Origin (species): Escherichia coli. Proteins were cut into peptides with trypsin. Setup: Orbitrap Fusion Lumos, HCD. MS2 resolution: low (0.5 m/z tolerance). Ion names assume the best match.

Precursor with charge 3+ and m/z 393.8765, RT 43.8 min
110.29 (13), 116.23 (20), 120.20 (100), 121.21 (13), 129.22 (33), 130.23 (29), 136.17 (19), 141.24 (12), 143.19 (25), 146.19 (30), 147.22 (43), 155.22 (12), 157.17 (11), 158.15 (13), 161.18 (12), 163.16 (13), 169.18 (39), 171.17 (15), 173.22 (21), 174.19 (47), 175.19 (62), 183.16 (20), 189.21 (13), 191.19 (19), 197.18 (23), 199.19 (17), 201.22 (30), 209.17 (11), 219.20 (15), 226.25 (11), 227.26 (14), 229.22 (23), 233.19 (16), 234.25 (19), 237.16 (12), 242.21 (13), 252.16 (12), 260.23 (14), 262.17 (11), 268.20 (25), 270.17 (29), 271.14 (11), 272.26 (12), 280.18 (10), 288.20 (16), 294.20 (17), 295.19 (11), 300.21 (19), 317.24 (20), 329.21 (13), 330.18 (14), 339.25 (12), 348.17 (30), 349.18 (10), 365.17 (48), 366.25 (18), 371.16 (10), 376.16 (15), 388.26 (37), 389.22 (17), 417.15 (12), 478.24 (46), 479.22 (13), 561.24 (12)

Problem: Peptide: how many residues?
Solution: Peptide length = 10 residues.

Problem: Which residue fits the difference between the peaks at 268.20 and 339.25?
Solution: The residue matching the gap of 71.05 is alanine (A), residue mass 71.04.

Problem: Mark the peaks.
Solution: immonium F at 120.20; b2 at 169.18; y1 at 175.19; b3 at 268.20; b4 at 339.25; y2 at 365.17; parent-H2O+++ at 388.26; y3 at 478.24; y3 iso1 at 479.22

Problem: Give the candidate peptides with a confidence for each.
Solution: APVAESFIW(kyn)R
Confidence: 90%

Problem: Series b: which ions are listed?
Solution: b2, b3 and b4.

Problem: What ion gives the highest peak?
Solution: m/z 120.20 = immonium F; the immonium ion of phenylalanine.

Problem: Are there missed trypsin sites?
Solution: The peptide contains none.